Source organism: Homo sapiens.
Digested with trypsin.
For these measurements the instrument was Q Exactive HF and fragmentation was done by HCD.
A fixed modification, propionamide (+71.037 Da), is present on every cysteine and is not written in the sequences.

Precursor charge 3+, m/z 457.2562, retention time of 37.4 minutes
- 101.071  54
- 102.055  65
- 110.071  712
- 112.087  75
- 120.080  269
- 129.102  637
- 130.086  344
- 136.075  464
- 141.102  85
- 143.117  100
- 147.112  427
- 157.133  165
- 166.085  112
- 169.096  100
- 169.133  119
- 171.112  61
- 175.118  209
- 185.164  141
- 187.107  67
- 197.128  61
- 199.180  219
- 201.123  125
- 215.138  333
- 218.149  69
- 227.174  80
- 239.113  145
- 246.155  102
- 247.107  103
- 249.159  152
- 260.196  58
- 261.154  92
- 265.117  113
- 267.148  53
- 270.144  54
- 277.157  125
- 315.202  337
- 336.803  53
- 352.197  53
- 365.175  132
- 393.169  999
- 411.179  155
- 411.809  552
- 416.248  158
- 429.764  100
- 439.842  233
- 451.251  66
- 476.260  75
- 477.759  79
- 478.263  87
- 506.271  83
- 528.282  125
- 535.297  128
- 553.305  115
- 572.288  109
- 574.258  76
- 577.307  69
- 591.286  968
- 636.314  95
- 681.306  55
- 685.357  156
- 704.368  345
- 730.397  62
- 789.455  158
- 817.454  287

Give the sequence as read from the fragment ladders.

For the precursor at m/z 457.2562 in charge state 3+, the neutral mass is 1368.747 Da.

Beginning at water plus a proton (19.018), read the y ions from the C-terminus:
y1 147.112: +128.094 = K
y2 218.149: +71.037 = A
y3 315.202: +97.053 = P
y4 416.248: +101.046 = T
y5 553.305: +137.057 = H
Subtracting the last y ion from MH+: 816.45 = a stretch of undetermined residues

From a start of one proton (1.007), the b ions read from the N-terminal end:
b(n) 476.260: +475.253 = a stretch of undetermined residues
b(n) 591.286: +115.026 = D
b(n) 704.368: +113.082 = L/I
b(n) 817.454: +113.086 = L/I

That gives <gap 475.253>DLLHTPAK; these steps do not settle the rest. Any L could be I.

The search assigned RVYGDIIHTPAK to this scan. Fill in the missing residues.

The gap of 475.253 is RVYG, calculated 475.254.
Peptide mass: 1368.751 Da (calculated).

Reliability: firm, 99%
Peak labels: [(591.286, "b5"), (110.071, "Imm-H"), (129.102, "y1-H2O"), (136.075, "Imm-Y"), (147.112, "y1"), (704.368, "b6"), (130.086, "y1-NH3"), (315.202, "y3"), (817.454, "b7"), (120.080, "b2-NH3^2"), (199.180, "II-CO internal"), (416.248, "y4"), (789.455, "a7"), (239.113, "HT internal"), (535.297, "y5-H2O"), (277.157, "y5^2"), (528.282, "b9^2"), (201.123, "y2-NH3"), (553.305, "y5"), (169.096, "PA internal"), (478.263, "b8^2 13C"), (141.102, "PA-CO internal"), (227.174, "II internal"), (477.759, "b8^2"), (574.258, "b5-NH3"), (476.260, "b4"), (112.087, "Imm-R-NH3"), (218.149, "y2"), (451.251, "p-H2O^3"), (270.144, "TPA internal"), (352.197, "IHT internal")]